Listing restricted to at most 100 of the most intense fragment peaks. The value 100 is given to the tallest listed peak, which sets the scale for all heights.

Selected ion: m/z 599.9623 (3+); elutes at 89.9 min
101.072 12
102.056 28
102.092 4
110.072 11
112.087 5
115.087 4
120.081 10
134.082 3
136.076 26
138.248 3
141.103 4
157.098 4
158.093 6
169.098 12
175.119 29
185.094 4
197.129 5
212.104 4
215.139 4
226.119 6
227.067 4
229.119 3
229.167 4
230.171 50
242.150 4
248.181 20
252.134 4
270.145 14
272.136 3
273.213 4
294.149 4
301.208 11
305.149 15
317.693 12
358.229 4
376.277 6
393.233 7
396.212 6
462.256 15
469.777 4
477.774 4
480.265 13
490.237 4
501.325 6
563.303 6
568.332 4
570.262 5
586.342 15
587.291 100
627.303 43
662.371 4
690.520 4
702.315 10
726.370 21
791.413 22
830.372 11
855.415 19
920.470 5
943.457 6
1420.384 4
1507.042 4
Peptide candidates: {"[TMT6plex]-YSM[Oxidation]VELQDPNSNR": "99%"}
Modified residues: a TMT 6/10/11-plex tag on the N-terminus and oxidation on M3; Monoisotopic mass: 1796.8566 Da; Error: +4.7 ppm; Matched intensity: 67%; Measured neutral mass: 1796.865 Da; Stretches of unproven order: N10-N12
Fragment assignments:
y1: 175.119
y4: 490.237
y5: 587.291
y5^2+: 294.149
y6: 702.315
y7: 830.372
y8: 943.457
b1: 393.233
b2: 480.265
b3: 627.303
b4: 726.370
b5: 855.415
y1-17: 158.093
y2-17: 272.136
y5-17: 570.262
b2-18: 462.256
b3-64: 563.303
b4-64: 662.371
b5-64: 791.413
internal PN: 212.104
internal VE: 229.119
internal LQ: 242.150
imm. Q: 101.072
imm. E: 102.056
imm. R-17: 112.087
imm. Y: 136.076
whole tag: 230.171

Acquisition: The digest was prepared with trypsin. Acquisition instrument: Q Exactive HF.